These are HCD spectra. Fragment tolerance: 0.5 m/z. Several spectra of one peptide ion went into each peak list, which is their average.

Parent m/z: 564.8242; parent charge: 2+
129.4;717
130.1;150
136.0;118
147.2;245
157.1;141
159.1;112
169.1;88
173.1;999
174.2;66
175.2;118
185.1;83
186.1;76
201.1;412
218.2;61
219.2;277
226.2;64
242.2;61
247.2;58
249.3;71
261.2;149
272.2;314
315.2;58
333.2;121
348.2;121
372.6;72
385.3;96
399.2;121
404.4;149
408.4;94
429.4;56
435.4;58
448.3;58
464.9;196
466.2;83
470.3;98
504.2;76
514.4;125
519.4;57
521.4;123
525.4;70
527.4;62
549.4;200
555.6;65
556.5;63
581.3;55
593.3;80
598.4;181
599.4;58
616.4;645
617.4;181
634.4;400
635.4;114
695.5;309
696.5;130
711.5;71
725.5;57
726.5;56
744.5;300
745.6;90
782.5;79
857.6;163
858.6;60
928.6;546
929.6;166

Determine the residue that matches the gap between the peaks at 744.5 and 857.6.
Spacing 113.1 -> leucine or isoleucine (L/I), residue mass 113.1.

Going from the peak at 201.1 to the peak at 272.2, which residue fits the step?
The spacing of 71.1 matches alanine (A), whose residue mass is 71.0.

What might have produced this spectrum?
TVALKPDWAK (prob. 0.99)

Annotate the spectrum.
y1+ (147.2) | y2+ (218.2) | y3+ (404.4) | y4+ (519.4) | y5+ (616.4) | y6+ (744.5) | y7+ (857.6) | y7++ (429.4) | y8+ (928.6) | y8++ (464.9) | y9++ (514.4) | b2+ (201.1) | b3+ (272.2) | b4+ (385.3) | b7+ (725.5) | y1-NH3+ (130.1) | y5-H2O+ (598.4) | a2+ (173.1) | W immonium (159.1) | y5+ iso1 (617.4) | y6+ iso1 (745.6) | y7+ iso1 (858.6) | y8+ iso1 (929.6)

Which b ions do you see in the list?
b2, b3, b4 and b7.

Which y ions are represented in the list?
y1, y2, y3, y4, y5, y6, y7, y8 and y9.